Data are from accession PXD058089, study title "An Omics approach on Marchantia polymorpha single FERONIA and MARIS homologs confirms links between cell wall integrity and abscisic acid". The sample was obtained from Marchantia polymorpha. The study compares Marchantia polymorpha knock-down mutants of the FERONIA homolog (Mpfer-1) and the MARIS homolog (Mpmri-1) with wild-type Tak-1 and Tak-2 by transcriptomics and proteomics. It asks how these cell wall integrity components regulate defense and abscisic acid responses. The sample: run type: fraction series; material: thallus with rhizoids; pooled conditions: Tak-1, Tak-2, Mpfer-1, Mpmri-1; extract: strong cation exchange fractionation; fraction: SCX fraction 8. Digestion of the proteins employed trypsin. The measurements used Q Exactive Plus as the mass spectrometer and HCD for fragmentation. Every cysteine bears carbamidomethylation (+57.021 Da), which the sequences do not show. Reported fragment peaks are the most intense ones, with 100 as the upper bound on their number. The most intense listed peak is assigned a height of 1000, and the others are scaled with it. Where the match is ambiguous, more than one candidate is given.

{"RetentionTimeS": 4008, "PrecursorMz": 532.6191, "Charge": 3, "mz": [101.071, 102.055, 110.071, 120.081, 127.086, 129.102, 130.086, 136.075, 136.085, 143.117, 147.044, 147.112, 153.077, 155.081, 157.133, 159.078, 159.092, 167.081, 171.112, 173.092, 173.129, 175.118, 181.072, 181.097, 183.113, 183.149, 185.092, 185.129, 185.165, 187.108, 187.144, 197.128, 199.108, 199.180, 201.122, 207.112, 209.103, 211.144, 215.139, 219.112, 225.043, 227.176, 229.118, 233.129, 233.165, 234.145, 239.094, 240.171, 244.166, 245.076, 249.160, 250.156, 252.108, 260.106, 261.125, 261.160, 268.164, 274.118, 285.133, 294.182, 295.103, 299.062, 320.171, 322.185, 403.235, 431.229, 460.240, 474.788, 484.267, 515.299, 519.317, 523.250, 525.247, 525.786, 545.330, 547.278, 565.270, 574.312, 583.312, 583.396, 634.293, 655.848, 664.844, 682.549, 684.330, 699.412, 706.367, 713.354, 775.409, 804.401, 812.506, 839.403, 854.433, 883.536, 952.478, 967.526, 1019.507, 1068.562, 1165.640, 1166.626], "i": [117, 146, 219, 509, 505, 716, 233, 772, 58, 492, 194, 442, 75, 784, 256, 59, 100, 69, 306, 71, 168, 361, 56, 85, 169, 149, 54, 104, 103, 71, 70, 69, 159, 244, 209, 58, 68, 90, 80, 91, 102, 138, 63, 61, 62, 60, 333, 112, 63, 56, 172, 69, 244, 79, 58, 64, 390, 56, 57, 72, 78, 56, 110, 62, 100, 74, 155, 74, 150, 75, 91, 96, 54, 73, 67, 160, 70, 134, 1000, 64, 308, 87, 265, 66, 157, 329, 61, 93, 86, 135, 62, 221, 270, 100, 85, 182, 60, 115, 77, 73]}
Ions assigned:
  583.312 y11++
  155.081 b2
  136.075 imm(Y)
  129.102 y1-H2O
  127.086 a2
  147.112 y1
  268.164 b3
  854.433 y8
  664.844 y12++
  130.086 y1-NH3
  110.071 imm(H)
  967.526 y9
  547.278 y5
  684.330 y6
  460.240 y4
  484.267 y9++
  102.055 imm(E)
  574.312 y11-H2O++
  1068.562 y10
  240.171 a3
  403.235 a4
  655.848 y12-H2O++
  1165.640 y11
  431.229 b4
  525.786 y10-H2O++
  173.092 y3-H2O++
  250.156 b3-H2O
Likeliest peptide: GPLYPTIGLHSPSEK
Probability: 99%
Elemental formula: C73H114N18O22 | Calculated monoisotopic mass: 1594.8355 Da | Precursor error: -0.0 ppm | Protein match: B30.2/SPRY domain-containing protein (Mp_1g26410, A0AAF6AUH8) | Residues: 182-196 | Neutral mass: 1594.835 Da | Order not shown by the fragments: G1-P2, G8-L9, P12-E14